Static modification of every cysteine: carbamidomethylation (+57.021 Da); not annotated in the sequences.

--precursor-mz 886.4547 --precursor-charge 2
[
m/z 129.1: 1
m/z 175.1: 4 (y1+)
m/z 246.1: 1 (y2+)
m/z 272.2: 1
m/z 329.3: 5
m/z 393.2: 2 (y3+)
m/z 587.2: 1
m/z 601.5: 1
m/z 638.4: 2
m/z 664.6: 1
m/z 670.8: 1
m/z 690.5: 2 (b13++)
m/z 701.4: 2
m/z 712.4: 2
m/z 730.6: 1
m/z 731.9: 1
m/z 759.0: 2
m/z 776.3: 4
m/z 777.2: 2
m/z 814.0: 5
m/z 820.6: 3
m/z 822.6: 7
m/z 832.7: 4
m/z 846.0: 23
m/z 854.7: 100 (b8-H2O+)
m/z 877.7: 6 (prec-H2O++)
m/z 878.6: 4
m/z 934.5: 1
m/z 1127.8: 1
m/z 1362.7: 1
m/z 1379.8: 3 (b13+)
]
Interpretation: RPPLHGLTPSAHDM[Oxidation]AR
ID confidence: 90%
Molecular formula: C75H122N26O22S; Mass error: +0.0 ppm; Share of listed intensity explained: 60%; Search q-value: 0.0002; Protein match: Acyl-CoA dehydrogenase FadE36 (fadE36, I7FMQ8); Protein positions: 54-69; Order not fixed by the main ion series: R1-D13

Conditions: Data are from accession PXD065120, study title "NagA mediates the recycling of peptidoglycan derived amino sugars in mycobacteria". The sample derives from Mycolicibacterium smegmatis. Recorded for this sample: material: whole cells; medium: Middlebrook 7H9; time: mid-exponential phase (OD600 0.8); genotype: wild type. Digestion enzyme: trypsin. The data come from Orbitrap Fusion. MS2 resolution: low (0.5 m/z tolerance).